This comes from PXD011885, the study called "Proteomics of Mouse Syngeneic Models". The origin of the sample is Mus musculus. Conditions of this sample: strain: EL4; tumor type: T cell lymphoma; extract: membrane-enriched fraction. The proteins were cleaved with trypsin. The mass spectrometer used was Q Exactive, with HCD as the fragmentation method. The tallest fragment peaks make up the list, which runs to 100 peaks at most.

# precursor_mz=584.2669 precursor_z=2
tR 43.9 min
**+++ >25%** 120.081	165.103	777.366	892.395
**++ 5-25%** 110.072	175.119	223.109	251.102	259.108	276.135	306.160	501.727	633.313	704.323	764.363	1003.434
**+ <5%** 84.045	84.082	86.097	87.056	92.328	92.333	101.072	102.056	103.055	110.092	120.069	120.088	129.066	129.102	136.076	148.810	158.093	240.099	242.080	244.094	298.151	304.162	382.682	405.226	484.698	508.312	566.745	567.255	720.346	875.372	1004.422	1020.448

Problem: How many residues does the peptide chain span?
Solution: 10 residues in total.

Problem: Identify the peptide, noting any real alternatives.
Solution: FQDGSNNVMR [secure, 99%]

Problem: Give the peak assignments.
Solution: F immonium = 120.081, y8 = 892.395, y7 = 777.366, b2 = 276.135, y1 = 175.119, y9-17 = 1003.434, b2-17 = 259.108, y9-18^2 = 501.727, y2 = 306.160, y5 = 633.313, internal QD = 244.094, y6 = 720.346, y8-17 = 875.372, Q immonium = 101.072, y3 = 405.226, y9 = 1020.448, Q-17 immonium = 84.045, y1-17 = 158.093, N immonium = 87.056

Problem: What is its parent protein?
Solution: Inositol 1,4,5-trisphosphate-gated calcium channel ITPR2 (Itpr2, Q9Z329), residues 910 to 919.

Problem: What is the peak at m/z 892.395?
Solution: Peak at m/z 892.395, assigned y8: the last 8 residues (DGSNNVMR), charge 1+.